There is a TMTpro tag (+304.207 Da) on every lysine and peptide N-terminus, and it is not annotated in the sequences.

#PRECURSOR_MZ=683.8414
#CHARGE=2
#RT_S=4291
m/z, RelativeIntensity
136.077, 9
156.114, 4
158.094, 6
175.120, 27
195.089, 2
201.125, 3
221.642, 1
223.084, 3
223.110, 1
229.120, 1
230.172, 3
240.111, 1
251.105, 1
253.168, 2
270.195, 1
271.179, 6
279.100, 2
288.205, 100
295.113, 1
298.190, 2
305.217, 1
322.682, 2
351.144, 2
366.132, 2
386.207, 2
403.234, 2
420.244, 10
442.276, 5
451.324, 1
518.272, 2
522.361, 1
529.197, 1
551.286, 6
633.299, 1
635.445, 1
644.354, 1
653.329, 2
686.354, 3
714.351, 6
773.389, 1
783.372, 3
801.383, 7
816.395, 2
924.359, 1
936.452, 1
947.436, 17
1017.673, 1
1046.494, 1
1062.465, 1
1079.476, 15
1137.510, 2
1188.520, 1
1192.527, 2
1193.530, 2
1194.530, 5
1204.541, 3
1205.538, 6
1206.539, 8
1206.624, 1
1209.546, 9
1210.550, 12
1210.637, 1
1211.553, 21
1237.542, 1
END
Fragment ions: 175.12 is y1+, 288.21 is y2+, 403.23 is y3+, 653.33 is y5+, 816.40 is y6+, 947.44 is y7+, 420.24 is b1+, 551.29 is b2+, 714.35 is b3+, 801.38 is b4+, 1079.48 is b6+, 158.09 is y1-NH3+, 270.20 is y2-H2O+, 271.18 is y2-NH3+, 386.21 is y3-NH3+, 783.37 is b4-H2O+, 686.35 is a3+, 773.39 is a4+, 201.13 is internal-DI-CO, 223.11 is internal-YS-CO, 229.12 is internal-DI, 251.11 is internal-YS, 279.10 is internal-YD, 295.11 is internal-MY, 366.13 is internal-SYD, 529.20 is internal-YSYD, 136.08 is immonium Y, 305.22 is intact tag
Possible peptides: {"DMYSYDIR": "99%"}
Modifications: only the fixed ones | Theoretical neutral mass: 1365.6559 Da | Error: +9.0 ppm | Bonds covered: 7 of 7 | Protein: Sarcosine dehydrogenase, mitochondrial (Sardh, Q99LB7) | Residues: 437-444 | Measured neutral mass: 1365.668 Da | Stretches of unproven order: none
Further peaks fit a co-eluting peptide: HMALDMGNEIDTQNR (3+, m/z 683.67): 518.27 is y4+, 633.30 is y5+, 644.35 is b3+, 1046.49 is y9+

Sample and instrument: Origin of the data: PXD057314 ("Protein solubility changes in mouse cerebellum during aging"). Sample: Mus musculus. Sample details: run type: fraction series; material: cerebellum; fraction: 54. The sample was digested using trypsin. Spectra were recorded on Orbitrap Exploris 480 using HCD fragmentation.